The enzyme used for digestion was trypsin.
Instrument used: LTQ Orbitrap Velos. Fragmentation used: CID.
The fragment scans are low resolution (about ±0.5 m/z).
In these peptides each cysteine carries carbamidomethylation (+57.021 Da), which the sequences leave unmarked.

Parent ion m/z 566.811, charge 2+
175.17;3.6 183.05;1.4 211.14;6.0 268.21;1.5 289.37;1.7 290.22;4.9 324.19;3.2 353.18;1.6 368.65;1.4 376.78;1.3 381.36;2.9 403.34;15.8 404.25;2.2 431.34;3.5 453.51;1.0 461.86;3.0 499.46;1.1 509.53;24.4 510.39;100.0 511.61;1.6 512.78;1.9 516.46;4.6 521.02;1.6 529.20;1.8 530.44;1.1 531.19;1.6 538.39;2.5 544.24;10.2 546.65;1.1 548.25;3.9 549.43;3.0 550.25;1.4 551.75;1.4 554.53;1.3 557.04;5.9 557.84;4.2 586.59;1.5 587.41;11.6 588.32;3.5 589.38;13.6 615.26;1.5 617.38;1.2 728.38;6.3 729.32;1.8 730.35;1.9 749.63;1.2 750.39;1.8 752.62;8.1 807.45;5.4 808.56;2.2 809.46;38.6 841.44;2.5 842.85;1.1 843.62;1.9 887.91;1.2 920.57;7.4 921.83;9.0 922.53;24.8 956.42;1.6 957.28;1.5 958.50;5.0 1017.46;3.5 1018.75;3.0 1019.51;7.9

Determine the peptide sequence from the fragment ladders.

The precursor sits at m/z 566.811 with charge 2+, so the neutral mass is 1131.607 Da.

y series from the C-terminal end, starting value H2O + H+ (19.018):
y1 175.17: +156.15 = R
y2 290.22: +115.05 = D
y3 403.34: +113.12 = L/I
y4 589.38: +186.04 = W
y6 809.46: +220.08 = possibly G + Y
y7 922.53: +113.07 = L/I
y8 1019.51: +96.98 = P
Last y ion to MH+: 113.10 = L/I

The b ions, taken from the N-terminus, build up from a proton (1.007):
b2 211.14: +210.13 = possibly L/I + P
b3 324.19: +113.05 = L/I
b4 381.36: +57.17 = G
b5 544.24: +162.88 = Y
b 958.50: +414.26 = an unassigned stretch
From the last b ion up to MH+ less water: 156.10 = R

Peptide: IPLGYWLDR | calculated mass: 1131.608 Da. Caveat: nothing in these steps tells L from I.

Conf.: very high
Fragment ions: 510.39 = y8(2+); 809.46 = y6; 922.53 = y7; 403.34 = y3; 589.38 = y4; 544.24 = b5; 1019.51 = y8; 211.14 = b2; 958.50 = b8; 290.22 = y2; 175.17 = y1; 324.19 = b3; 461.86 = y7(2+); 381.36 = b4; 404.25 = y3 isotope